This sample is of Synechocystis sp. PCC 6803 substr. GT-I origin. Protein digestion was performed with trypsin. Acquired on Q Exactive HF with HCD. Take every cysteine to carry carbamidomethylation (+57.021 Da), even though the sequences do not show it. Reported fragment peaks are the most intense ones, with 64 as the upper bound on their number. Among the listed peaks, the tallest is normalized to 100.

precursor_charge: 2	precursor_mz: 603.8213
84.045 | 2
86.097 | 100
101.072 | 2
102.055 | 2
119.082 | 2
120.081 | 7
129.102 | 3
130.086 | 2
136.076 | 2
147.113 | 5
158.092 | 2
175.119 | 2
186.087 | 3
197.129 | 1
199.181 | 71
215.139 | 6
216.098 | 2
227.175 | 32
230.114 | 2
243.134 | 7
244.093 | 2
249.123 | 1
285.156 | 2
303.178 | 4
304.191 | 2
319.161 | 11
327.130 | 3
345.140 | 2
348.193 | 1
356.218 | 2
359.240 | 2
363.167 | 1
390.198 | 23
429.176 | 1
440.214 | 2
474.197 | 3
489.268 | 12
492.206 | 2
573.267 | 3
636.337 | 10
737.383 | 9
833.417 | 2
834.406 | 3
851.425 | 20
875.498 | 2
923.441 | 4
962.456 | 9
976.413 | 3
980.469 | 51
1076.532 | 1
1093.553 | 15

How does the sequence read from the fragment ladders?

Precursor neutral mass is 1205.628 Da (m/z 603.8213, charge state 2+).

From a start of water plus a proton (19.018), the y ions read from the C-terminal end:
y1 147.113: +128.095 = K
y3 319.161: +172.048 = possibly D + G
y4 390.198: +71.037 = A
y5 489.268: +99.070 = V
y6 636.337: +147.069 = F
y7 737.383: +101.046 = T
y8 851.425: +114.042 = N
y9 980.469: +129.044 = E
y10 1093.553: +113.084 = L/I
Final y -> MH+: 113.08 = L/I

b ions in order from the N-terminus, measured from a proton (1.007):
b2 227.175: +226.168 = a gap consistent with L/I + L/I
b3 356.218: +129.043 = E

From these steps alone: LLENTFVA[172.048 Da]K. Read L as L or I.

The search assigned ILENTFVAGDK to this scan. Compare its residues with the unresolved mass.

172.048 = GD (calculated 172.048)
The peptide's calculated mass is 1205.629 Da.

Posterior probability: 99%
Peak assignments:
| m/z | ion |
|---|---|
| 84.045 | E-H2O immonium |
| 86.097 | L/I immonium |
| 102.055 | E immonium |
| 120.081 | F immonium |
| 129.102 | y1-H2O |
| 130.086 | y1-NH3 |
| 147.113 | y1 |
| 199.181 | a2 |
| 215.139 | internal LE-CO |
| 216.098 | internal NT |
| 227.175 | b2 |
| 243.134 | internal LE |
| 244.093 | internal EN |
| 249.123 | internal TF |
| 319.161 | y3 |
| 327.130 | internal ENT-H2O |
| 345.140 | internal ENT |
| 348.193 | internal TFV |
| 356.218 | b3 |
| 363.167 | internal NTF |
| 390.198 | y4 |
| 489.268 | y5 |
| 492.206 | internal ENTF |
| 636.337 | y6 |
| 737.383 | y7 |
| 833.417 | y8-H2O |
| 834.406 | y8-NH3 |
| 851.425 | y8 |
| 962.456 | y9-H2O |
| 980.469 | y9 |
| 1076.532 | y10-NH3 |
| 1093.553 | y10 |